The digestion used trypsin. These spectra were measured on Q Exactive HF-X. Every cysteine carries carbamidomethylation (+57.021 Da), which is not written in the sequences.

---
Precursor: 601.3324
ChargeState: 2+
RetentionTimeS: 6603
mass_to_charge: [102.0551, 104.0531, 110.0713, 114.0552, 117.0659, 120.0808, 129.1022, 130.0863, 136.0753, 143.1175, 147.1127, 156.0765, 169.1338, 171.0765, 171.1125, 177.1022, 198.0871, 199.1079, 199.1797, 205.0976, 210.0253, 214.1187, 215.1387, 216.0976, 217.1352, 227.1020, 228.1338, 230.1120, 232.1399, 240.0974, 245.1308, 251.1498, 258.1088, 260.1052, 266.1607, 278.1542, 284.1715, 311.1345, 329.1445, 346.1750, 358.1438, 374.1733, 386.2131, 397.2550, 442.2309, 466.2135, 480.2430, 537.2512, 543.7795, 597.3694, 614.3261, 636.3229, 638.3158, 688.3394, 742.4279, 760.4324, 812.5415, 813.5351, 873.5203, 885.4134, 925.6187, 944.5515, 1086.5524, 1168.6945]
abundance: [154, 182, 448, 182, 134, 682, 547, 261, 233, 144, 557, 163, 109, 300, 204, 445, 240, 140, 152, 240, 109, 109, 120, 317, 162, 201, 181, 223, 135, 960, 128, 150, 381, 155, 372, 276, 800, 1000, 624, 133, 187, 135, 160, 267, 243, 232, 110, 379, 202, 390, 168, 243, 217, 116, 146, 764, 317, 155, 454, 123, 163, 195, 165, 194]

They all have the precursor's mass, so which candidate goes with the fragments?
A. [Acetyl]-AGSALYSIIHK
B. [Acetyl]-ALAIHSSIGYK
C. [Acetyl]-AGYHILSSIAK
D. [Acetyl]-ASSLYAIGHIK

A
Matched b and y ions stand at 12 for A, 2 for B, 3 for C and 3 for D.

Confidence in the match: 99%
Assignments:
mz,ion
110.07,immonium H
114.06,b1
129.10,y1-H2O
130.09,y1-NH3
136.08,immonium Y
147.11,y1
171.08,b2
198.09,int. GSA-H2O
216.10,int. GSA
230.11,a3
240.10,b3-H2O
251.15,int. IH
258.11,b3
266.16,y2-H2O
284.17,y2
311.13,b4-H2O
329.14,b4
397.26,y3
442.23,b5
597.37,y5
742.43,y6-H2O
760.43,y6
873.52,y7
944.55,y8